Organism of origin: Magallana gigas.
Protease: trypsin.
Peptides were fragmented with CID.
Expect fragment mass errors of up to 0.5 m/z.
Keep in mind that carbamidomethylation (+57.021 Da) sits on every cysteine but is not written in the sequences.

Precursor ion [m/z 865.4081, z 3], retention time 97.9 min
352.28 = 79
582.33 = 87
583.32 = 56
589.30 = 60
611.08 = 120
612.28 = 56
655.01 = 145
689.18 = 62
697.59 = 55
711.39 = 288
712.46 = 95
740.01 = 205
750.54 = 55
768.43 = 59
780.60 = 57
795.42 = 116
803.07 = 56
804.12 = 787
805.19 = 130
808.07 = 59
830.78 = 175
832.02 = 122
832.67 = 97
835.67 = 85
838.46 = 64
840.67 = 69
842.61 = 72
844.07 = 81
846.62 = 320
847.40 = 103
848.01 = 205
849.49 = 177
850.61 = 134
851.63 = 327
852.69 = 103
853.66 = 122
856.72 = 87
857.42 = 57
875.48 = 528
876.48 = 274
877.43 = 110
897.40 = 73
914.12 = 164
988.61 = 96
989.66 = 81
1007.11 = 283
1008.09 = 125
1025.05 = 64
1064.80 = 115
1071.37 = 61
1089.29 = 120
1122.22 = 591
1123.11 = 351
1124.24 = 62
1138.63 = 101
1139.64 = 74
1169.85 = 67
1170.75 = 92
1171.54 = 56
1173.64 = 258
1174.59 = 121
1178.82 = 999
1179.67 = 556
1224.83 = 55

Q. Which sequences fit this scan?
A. THIDDWENCHLGQIPASAMVTAK, 99%

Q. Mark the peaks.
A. b3 = 352.28, b5 = 582.33, b10(2+) = 655.01, b11(2+) = 711.39, b12(2+) = 740.01, b6 = 768.43, b13(2+) = 804.12, y16(2+) = 849.49, b14-18(2+) = 851.63, y9-18 = 857.42, y9 = 875.48, y9 isotope = 876.48, b7 = 897.40, y17(2+) = 914.12, y10 = 988.61, y18(2+) = 1007.11, y19(2+) = 1064.80, b19(2+) = 1089.29, y20(2+) = 1122.22, b20(2+) = 1138.63, y12 = 1173.64, y12 isotope = 1174.59, y21(2+) = 1178.82, b22(2+) = 1224.83

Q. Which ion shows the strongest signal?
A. The m/z 1178.82 peak is y21(2+), meaning the last 21 residues (IDDWENCHLGQIPASAMVTAK), charge 2+.